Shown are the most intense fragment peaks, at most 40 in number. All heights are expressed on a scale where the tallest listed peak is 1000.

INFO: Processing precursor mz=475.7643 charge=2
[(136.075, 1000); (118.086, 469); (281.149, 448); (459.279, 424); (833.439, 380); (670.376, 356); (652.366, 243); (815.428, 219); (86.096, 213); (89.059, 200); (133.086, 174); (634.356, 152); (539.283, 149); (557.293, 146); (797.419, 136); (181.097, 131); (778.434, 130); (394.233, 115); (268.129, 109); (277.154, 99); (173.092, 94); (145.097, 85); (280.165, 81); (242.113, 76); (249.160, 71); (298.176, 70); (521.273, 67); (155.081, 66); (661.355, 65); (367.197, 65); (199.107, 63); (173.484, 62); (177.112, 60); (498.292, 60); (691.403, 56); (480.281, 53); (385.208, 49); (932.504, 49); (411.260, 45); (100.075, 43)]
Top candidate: ATSPTVLYV 99%
Modifications: none | Calculated mass: 949.5120 Da | Error: +2.1 ppm | Share of listed intensity explained: 75% | Bonds covered: 5 of 8 | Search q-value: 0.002 | Protein match: tRNA N6-adenosine threonylcarbamoyltransferase (OSGEP, Q9NPF4) | Residues: 123-131
Fragment annotation: 118.086 y1 +V | 281.149 y2 +Y | 394.233 y3 +L | 691.403 y6 +PTV | 778.434 y7 +S | 173.092 b2 +AT | 557.293 b6 | 670.376 b7 +L | 833.439 b8 +Y | 100.075 y1-H2O | 155.081 b2-H2O | 242.113 b3-H2O | 539.283 b6-H2O | 652.366 b7-H2O | 815.428 b8-H2O | 145.097 a2 | 181.097 int(PT-H2O) | 199.107 int(PT) | 249.160 int(LY-CO) | 277.154 int(LY) | 280.165 int(PTV-H2O) | 298.176 int(PTV) | 385.208 int(SPTV) | 411.260 int(PTVL) | 86.096 imm. L/I | 136.075 imm. Y

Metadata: Species of origin: Homo sapiens. Experimental condition: run type: fraction series; strain: SK-N-MC expressing HLA-A*02:01; material: cells; health: Ewing sarcoma; treatment: untreated; extract: HLA class I peptides (bb7.2 immunoprecipitation); fraction: 1. Digestion: none; peptides measured without protease treatment. For these measurements the instrument was Orbitrap Fusion.